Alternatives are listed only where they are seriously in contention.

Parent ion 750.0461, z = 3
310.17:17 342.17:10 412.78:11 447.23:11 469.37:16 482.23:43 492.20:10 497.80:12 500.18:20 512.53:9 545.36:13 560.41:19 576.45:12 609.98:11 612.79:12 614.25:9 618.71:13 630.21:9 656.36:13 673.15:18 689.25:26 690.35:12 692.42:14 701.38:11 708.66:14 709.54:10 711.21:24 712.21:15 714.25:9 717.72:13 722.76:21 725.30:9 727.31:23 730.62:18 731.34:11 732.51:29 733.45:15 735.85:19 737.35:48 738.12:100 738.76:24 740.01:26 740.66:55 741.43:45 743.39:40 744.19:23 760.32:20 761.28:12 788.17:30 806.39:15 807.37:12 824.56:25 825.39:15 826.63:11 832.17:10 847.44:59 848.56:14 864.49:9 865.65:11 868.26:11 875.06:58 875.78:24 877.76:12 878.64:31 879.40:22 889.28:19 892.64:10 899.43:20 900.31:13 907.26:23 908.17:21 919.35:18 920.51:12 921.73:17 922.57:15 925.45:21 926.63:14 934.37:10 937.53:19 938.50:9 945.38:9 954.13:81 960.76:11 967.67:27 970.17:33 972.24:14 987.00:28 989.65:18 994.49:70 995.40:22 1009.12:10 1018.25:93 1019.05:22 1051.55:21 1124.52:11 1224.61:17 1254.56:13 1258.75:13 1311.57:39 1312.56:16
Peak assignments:
* 310.17 = y2 +YK
* 447.23 = y3 +H
* 560.41 = y4 +L
* 689.25 = y5 +E
* 760.32 = y6 +A
* 847.44 = y7 +S
* 994.49 = y8 +F
* 1224.61 = y10 +TE
* 612.79 = y10^2+
* 1311.57 = y11 +S
* 656.36 = y11^2+
* 875.06 = y15^2+
* 925.45 = y16^2+ +T
* 954.13 = y17^2+ +G
* 989.65 = y18^2+ +A
* 1018.25 = y19^2+ +G
* 342.17 = b4
* 500.18 = b6 +GT
* 711.21 = b8 +PN
* 412.78 = b9^2+ +L
* 937.53 = b10 +I
* 469.37 = b10^2+
* 1254.56 = b13 +STE
* 970.17 = b19^2+
* 1051.55 = b20^2+ +Y
* 482.23 = b6-H2O
* 806.39 = b9-H2O
* 701.38 = b14^2+ or b20^3+
* 690.35 = y5 isotope
* 712.21 = b8 isotope
* 761.28 = y6 isotope
* 848.56 = y7 isotope
* 938.50 = b10 isotope
* 995.40 = y8 isotope
* 1312.56 = y11 isotope
First choice: [+27.9949]-GKGAGTPNLISTEFSAELHYK, high
Chemical formula: C100H154N26O33 | Mass error: -0.3 ppm | Bonds covered: 17 of 20 | Protein's organism: Mus musculus | Stretches of unproven order: G1-K2, P7-N8, T12-E13

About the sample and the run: Derived from Mus musculus. Sample details: material: purified recombinant protein (ISM1-His); genotype: recombinant His-tagged Ism1; method: LC-MS, 6220 time-of-flight. The peptides result from digestion with trypsin. Fragmented using CID. Expect fragment mass errors of up to 0.5 m/z.